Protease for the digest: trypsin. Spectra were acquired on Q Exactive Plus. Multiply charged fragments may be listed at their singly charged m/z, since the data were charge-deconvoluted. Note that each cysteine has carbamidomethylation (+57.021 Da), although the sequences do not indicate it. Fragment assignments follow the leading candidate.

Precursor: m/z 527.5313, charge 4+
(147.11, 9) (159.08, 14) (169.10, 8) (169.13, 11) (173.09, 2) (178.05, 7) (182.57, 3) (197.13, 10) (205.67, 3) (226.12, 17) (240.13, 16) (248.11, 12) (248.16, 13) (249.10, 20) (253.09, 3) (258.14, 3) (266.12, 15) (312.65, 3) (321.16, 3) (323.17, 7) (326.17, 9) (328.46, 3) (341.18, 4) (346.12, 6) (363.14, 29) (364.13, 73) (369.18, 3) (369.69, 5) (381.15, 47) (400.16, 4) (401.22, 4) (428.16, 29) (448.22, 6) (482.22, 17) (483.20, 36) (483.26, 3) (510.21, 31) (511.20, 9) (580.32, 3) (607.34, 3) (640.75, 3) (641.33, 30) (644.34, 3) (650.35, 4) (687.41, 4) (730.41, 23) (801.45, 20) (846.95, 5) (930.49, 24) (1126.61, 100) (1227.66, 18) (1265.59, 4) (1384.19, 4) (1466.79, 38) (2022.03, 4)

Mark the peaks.
y1 (147.11); b2 (159.08); PAA internal (240.13); y2 (248.16); b6-NH3++ (312.65); b6++ (321.16); PQP internal (323.17); PVE internal (326.17); PAAT internal (341.18); b7++ (369.69); y7++ (401.22); EKPQ internal (483.26); b12-H2O++ (580.32); y17+++ (607.34); b6 (641.33); y18+++ (650.35); y6 (730.41); y7 (801.45); y8 (930.49); y10 (1126.61); y11 (1227.66); y14 (1466.79)

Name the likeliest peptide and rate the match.
#1 SAEKPQPAATPVEAPKQETK, 0.99

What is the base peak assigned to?
m/z 1126.61: y10, the last 10 residues (PVEAPKQETK), charge 1+.

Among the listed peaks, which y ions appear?
y1, y2, y6, y7, y8, y10, y11, y14, y17 and y18.

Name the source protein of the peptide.
WG repeat-containing protein (Fjoh_1108, A5FKY2), residues 372 to 391.

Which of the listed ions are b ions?
b2, b6 and b7.